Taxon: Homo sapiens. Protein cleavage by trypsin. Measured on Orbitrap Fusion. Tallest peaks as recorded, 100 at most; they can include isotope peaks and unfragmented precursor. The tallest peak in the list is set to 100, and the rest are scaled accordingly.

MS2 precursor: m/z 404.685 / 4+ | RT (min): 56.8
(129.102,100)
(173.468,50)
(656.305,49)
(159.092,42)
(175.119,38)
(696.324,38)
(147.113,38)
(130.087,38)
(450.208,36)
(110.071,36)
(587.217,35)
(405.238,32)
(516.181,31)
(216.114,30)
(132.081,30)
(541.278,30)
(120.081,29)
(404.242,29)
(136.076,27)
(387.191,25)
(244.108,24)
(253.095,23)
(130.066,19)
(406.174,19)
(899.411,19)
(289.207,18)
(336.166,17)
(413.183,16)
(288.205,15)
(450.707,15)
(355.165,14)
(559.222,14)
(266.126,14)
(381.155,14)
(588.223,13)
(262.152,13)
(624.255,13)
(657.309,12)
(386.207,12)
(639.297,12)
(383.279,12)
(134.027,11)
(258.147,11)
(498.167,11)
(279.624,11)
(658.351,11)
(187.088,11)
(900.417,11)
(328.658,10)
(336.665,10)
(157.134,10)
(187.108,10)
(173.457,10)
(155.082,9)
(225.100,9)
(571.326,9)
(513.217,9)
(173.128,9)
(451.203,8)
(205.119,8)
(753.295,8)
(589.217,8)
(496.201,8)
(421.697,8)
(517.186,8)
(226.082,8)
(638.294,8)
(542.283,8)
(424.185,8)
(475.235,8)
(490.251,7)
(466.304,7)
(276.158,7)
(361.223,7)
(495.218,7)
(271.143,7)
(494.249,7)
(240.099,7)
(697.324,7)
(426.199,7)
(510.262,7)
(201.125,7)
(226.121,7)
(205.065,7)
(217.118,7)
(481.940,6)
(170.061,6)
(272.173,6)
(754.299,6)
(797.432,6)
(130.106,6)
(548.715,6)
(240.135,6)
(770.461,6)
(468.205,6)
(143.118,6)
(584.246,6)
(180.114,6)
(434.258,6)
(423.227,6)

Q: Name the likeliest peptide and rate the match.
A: QDKC[+58.0055]ALGWDHQEK (prob. 99%)

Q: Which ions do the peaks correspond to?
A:
- imm H, 110.071
- y1-H2O, 129.102
- y1-NH3, 130.087
- y1-H2O iso1, 130.106
- y1, 147.113
- imm W, 159.092
- b2-H2O, 226.082
- y2-H2O, 258.147
- y4++, 271.143
- y2, 276.158
- y5++, 328.658
- b3-NH3, 355.165
- int. DHQ, 381.155
- y3-H2O, 386.207
- y3-NH3, 387.191
- y6-NH3++, 413.183
- y6++, 421.697
- y7++, 450.208
- y7++ iso1, 450.707
- int. GWDH, 496.201
- b4-NH3, 516.181
- b4-NH3 iso1, 517.186
- y4, 541.278
- y4 iso1, 542.283
- b5-NH3, 587.217
- b5-NH3 iso1, 588.223
- y5-H2O, 638.294
- y5, 656.305
- y5 iso1, 657.309
- y7, 899.411
- y7 iso1, 900.417

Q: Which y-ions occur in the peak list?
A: y1, y2, y4, y5, y6 and y7.

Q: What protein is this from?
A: Src substrate cortactin (CTTN, Q14247), residues 243 to 255.